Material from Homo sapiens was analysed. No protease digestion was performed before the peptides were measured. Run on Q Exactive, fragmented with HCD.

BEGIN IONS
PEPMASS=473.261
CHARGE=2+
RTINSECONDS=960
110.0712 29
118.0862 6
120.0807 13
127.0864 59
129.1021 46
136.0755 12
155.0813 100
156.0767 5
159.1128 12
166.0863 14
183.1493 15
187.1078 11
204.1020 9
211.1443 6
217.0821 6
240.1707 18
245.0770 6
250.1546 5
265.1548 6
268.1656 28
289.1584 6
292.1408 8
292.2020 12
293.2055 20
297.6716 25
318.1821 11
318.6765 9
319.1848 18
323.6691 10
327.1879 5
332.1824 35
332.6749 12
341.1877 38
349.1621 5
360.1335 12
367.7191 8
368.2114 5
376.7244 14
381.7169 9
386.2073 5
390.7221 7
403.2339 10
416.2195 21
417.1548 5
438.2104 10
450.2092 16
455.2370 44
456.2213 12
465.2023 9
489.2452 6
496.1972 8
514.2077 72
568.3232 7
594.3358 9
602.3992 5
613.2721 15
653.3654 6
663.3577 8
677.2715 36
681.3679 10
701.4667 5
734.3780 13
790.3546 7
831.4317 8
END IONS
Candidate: KGHSLASVF
P(correct): 50%
Lower-ranked matches: KQTVHSVF (10%); another sequence or form (40%)
More than one peptide fits the precursor and some of the fragments.
Measured neutral mass: 944.507 Da
Marked peaks for the first candidate: 110.0712 (imm. H) | 120.0807 (imm. F) | 166.0863 (y1) | 265.1548 (y2) | 289.1584 (b6-NH3++) | 297.6716 (b6++) | 332.1824 (b7-H2O++) | 332.6749 (b7-NH3++) | 341.1877 (b7++) | 381.7169 (b8-H2O++) | 390.7221 (b8++) | 594.3358 (b6) | 663.3577 (b7-H2O) | 681.3679 (b7)